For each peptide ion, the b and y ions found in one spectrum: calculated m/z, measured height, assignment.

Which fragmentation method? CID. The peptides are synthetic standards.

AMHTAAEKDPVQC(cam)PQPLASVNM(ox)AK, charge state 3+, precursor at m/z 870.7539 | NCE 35
289.65; 40 = y5 2+
333.17; 10 = y6 2+
340.14; 70 = b3
356.66; 10 = b7 2+
365.19; 30 = y3
368.69; 20 = y7 2+
425.23; 10 = y8 2+
441.19; 70 = b4
473.75; 30 = y9 2+
478.22; 20 = b9 2+
479.23; 70 = y4
512.23; 90 = b5
526.75; 20 = b10 2+
576.28; 50 = b11 2+
578.30; 70 = y5
583.27; 100 = b6
586.31; 300 = y11 2+
640.31; 180 = b12 2+
665.33; 160 = y6
666.33; 400 = y12 2+
712.31; 320 = b7
720.32; 700 = b13 2+
730.36; 150 = y13 2+
736.37; 150 = y7
768.85; 120 = b14 2+
779.89; 70 = y14 2+
828.42; 760 = y15 2+
832.88; 900 = b15 2+
840.40; 180 = b8
849.45; 570 = y8
881.41; 20 = b16 2+
885.93; 50 = y16 2+
937.95; 160 = b17 2+
946.50; 1000 = y9
949.98; 90 = y17 2+
955.43; 160 = b9
973.47; 170 = b18 2+
1014.50; 190 = y18 2+
1016.98; 30 = b19 2+
1050.02; 540 = y19 2+
1052.48; 20 = b10
1066.52; 70 = b20 2+
1074.56; 50 = y10
1085.54; 290 = y20 2+
1123.54; 20 = b21 2+
1136.06; 380 = y21 2+
1151.55; 170 = b11
1171.61; 620 = y11
1197.06; 20 = b22 2+
1204.59; 40 = y22 2+
1232.57; 50 = b23 2+
1279.61; 180 = b12
1331.64; 100 = y12
1439.64; 190 = b13
1459.70; 20 = y13
1655.82; 20 = y15
1664.75; 10 = b15

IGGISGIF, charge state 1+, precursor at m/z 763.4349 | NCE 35
279.17; 10 = y2
341.22; 30 = b4
423.22; 60 = y4
428.25; 110 = b5
485.27; 370 = b6
536.31; 10 = y5
593.33; 30 = y6
598.36; 1000 = b7
650.35; 10 = y7

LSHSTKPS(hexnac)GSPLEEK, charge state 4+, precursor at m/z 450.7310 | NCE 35
138.58; 20 = y2 2+
147.11; 30 = y1
169.59; 50 = b3 2+
201.12; 30 = b2
203.10; 40 = y3 2+
213.11; 30 = b4 2+
251.14; 10 = b7 3+
259.64; 20 = y4 2+
276.16; 180 = y2
308.17; 850 = y5 2+
327.68; 80 = b6 2+
338.18; 50 = b3
351.69; 40 = y6 2+
366.85; 140 = b9 3+
376.21; 110 = b7 2+
380.20; 40 = y7 2+
395.86; 90 = b10 3+
405.20; 1000 = y3
425.21; 100 = b4
425.55; 60 = y10 3+
428.21; 390 = b11 3+
465.91; 370 = b12 3+
488.25; 30 = y12 3+
508.92; 80 = b13 3+
518.28; 260 = y4
521.26; 120 = b8 2+
525.25; 60 = y8 2+
526.26; 270 = b5
549.77; 10 = b9 2+
551.94; 30 = b14 3+
562.94; 310 = y14 3+
573.78; 460 = y9 2+
593.29; 800 = b10 2+
615.33; 200 = y5
637.83; 40 = y10 2+
641.82; 300 = b11 2+
654.36; 20 = b6
698.36; 260 = b12 2+
702.37; 20 = y6
731.87; 20 = y12 2+
762.88; 10 = b13 2+

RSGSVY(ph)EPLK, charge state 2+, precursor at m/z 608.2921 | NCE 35
244.14; 210 = b2
260.20; 40 = y2
301.16; 30 = b3
357.25; 520 = y3
388.19; 30 = b4
430.17; 50 = b7 2+
458.21; 30 = y7 2+
478.70; 70 = b8 2+
486.29; 40 = y4
487.26; 130 = b5
535.24; 30 = b9 2+
729.32; 70 = y5
730.29; 120 = b6
828.39; 30 = y6
859.33; 1000 = b7
915.42; 80 = y7
956.39; 60 = b8
972.44; 270 = y8
1059.48; 90 = y9
1069.47; 910 = b9

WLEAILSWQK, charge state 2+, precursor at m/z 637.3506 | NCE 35
275.17; 50 = y2
300.17; 350 = b2
429.21; 175 = b3
461.25; 400 = y3
487.77; 25 = y8 2+
500.25; 250 = b4
548.28; 925 = y4
613.33; 475 = b5
661.37; 800 = y5
726.42; 575 = b6
774.45; 350 = y6
813.45; 175 = b7
845.49; 400 = y7
974.53; 1000 = y8
999.53; 75 = b8
1087.61; 50 = y9
1127.59; 150 = b9

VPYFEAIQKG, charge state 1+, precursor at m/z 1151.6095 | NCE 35
360.19; 20 = b3
445.28; 20 = y4
507.26; 20 = b4
516.31; 100 = y5
636.30; 100 = b5
645.36; 60 = y6
707.34; 480 = b6
792.43; 420 = y7
820.42; 830 = b7
948.48; 1000 = b8
955.49; 140 = y8
1052.54; 100 = y9
1076.58; 800 = b9

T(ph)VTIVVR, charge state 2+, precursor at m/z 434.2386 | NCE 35
175.12; 160 = y1
243.67; 70 = y4 2+
274.19; 230 = y2
281.09; 510 = b2
294.20; 40 = y5 2+
343.73; 30 = y6 2+
373.26; 410 = y3
382.14; 400 = b3
486.34; 450 = y4
495.22; 160 = b4
587.39; 1000 = y5
594.29; 190 = b5
693.36; 150 = b6

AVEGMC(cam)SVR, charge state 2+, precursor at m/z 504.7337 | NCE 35
171.11; 260 = b2
175.12; 70 = y1
261.13; 10 = y4 2+
274.19; 70 = y2
300.16; 150 = b3
326.65; 20 = y5 2+
357.18; 40 = b4
361.22; 230 = y3
419.68; 950 = y7 2+
469.22; 80 = y8 2+
488.22; 160 = b5
521.25; 370 = y4
648.25; 70 = b6
652.29; 140 = y5
709.31; 760 = y6
735.28; 30 = b7
834.35; 60 = b8
838.35; 1000 = y7

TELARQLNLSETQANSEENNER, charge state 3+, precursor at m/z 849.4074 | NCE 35
304.16; 30 = y2
415.22; 10 = b4
418.20; 60 = y3
463.76; 20 = b8 2+
496.21; 20 = y8 2+
520.30; 40 = b9 2+
531.73; 30 = y9 2+
532.25; 200 = y4
563.81; 30 = b10 2+
571.32; 40 = b5
595.76; 60 = y10 2+
628.34; 100 = b11 2+
646.28; 130 = y11 2+
661.29; 330 = y5
678.86; 180 = b12 2+
699.38; 30 = b6
710.80; 30 = y12 2+
742.89; 490 = b13 2+
754.32; 130 = y13 2+
778.41; 1000 = b14 2+
790.33; 240 = y6
810.86; 100 = y14 2+
812.46; 220 = b7
835.43; 300 = b15 2+
867.88; 50 = y15 2+
877.36; 390 = y7
878.94; 270 = b16 2+
924.42; 10 = y16 2+
926.51; 150 = b8
943.47; 290 = b17 2+
988.45; 20 = y17 2+
991.41; 630 = y8
1007.99; 260 = b18 2+
1039.59; 340 = b9
1062.44; 510 = y9
1065.01; 120 = b19 2+
1066.50; 30 = y18 2+
1102.02; 20 = y19 2+
1122.03; 170 = b20 2+
1126.62; 120 = b10
1158.56; 50 = y20 2+
1186.55; 200 = b21 2+
1190.50; 90 = y10
1255.66; 200 = b11
1291.55; 90 = y11
1356.71; 70 = b12
1420.59; 30 = y12
1484.77; 50 = b13
1507.63; 30 = y13
1555.81; 30 = b14

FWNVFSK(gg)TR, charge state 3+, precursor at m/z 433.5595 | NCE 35
175.12; 180 = y1
259.66; 80 = y3 2+
276.17; 480 = y2
303.17; 460 = y4 2+
334.15; 530 = b2
376.71; 460 = y5 2+
426.24; 100 = y6 2+
448.20; 180 = b3
483.26; 450 = y7 2+
512.26; 50 = b7 2+
518.30; 330 = y3
547.27; 810 = b4
562.78; 20 = b8 2+
576.30; 520 = y8 2+
605.34; 1000 = y4
694.33; 150 = b5
752.40; 340 = y5
781.37; 20 = b6
851.47; 20 = y6